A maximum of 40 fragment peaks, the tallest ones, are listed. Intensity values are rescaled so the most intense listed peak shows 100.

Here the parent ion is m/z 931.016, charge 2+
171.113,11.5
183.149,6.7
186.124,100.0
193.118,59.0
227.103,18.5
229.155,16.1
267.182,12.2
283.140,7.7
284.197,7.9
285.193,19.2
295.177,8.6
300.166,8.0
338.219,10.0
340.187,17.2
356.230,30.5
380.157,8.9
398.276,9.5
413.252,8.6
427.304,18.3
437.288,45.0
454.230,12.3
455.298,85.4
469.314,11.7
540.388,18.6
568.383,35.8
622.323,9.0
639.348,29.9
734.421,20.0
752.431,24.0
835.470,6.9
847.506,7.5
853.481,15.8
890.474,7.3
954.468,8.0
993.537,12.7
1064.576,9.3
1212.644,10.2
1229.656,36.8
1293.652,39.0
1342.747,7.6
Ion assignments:
b2	171.113
int. VGK	285.193
int. NGK	300.166
b4-H2O	338.219
int. IPE	340.187
b4	356.230
int. GKVI	398.276
int. LNGK	413.252
a5	427.304
b5-H2O	437.288
int. PELN	454.230
b5	455.298
a6	540.388
b6	568.383
int. PELNGK	639.348
y9-CH4SO	890.474
y9	954.468
y12-CH4SO	1229.656
y12	1293.652
Call: AVGKVIPELNGKLTGM(ox)AF
How sure: probable
Share of listed intensity explained: 54% | Bond coverage: 5 of 17 | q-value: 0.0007 | Measured neutral mass: 1860.017 Da | Residues the ladder does not order: A1-V2, G3-K4, P7-L9, N10-F18

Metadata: The sample is from Caenorhabditis elegans. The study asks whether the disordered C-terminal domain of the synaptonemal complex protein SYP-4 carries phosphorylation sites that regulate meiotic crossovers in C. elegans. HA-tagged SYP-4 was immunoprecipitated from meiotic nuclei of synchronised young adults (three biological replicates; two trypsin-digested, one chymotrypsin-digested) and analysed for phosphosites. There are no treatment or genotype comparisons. Proteins were proteolysed with chymotrypsin.